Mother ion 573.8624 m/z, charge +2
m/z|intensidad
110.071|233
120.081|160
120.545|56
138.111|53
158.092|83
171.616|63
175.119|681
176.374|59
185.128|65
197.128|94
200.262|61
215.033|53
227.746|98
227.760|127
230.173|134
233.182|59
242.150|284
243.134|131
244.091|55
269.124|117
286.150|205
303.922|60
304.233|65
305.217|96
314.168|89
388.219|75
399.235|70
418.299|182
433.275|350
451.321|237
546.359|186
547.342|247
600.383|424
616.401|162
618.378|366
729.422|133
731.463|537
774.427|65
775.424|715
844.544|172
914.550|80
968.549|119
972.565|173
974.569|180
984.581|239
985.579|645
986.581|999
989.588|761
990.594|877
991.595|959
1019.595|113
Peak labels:
175.12: y1
600.38: y5
729.42: y6
418.30: b1
547.34: b2
618.38: b3
731.46: b4
844.54: b5
158.09: y1-17
286.15: y2-17
399.24: y3-17
305.22: tag ion
Best candidate: [TMTpro]-LEALLQR
Confidence: very high, 98%
Monoisotopic mass: 1145.7093 Da
Bonds covered: 6 of 6
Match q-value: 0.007

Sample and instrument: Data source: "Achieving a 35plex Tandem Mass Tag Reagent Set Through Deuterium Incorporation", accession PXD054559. The sample is from Homo sapiens. Experimental condition: material: cells. Enzyme used for proteolysis: trypsin. The data were collected using HCD fragmentation.